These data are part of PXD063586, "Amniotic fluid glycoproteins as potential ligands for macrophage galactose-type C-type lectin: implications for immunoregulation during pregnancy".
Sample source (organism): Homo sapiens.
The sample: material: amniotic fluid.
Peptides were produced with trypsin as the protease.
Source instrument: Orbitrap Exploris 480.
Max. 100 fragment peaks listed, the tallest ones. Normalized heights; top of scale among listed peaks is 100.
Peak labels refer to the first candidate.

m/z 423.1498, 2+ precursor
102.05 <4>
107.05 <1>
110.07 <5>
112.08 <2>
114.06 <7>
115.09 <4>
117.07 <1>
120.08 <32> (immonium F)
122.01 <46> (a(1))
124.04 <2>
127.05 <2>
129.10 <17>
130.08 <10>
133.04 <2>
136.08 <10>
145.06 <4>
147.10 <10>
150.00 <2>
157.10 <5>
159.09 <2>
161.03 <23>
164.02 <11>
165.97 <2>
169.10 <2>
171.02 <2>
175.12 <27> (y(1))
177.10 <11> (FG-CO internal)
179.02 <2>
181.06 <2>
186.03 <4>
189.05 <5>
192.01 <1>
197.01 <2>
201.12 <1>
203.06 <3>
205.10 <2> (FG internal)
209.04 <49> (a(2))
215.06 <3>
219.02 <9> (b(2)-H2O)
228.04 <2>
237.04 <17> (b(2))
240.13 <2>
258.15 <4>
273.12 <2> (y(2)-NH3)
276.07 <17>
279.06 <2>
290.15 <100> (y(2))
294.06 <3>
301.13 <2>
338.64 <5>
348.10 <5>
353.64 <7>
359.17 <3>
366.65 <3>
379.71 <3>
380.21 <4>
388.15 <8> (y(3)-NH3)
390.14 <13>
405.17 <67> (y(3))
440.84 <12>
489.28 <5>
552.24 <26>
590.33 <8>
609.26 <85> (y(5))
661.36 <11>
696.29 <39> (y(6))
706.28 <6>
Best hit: C[Methylthio]SFGDDR
Confidence: low, 50%
Could also be: C[Methylthio]SGFDDR [low, 45%]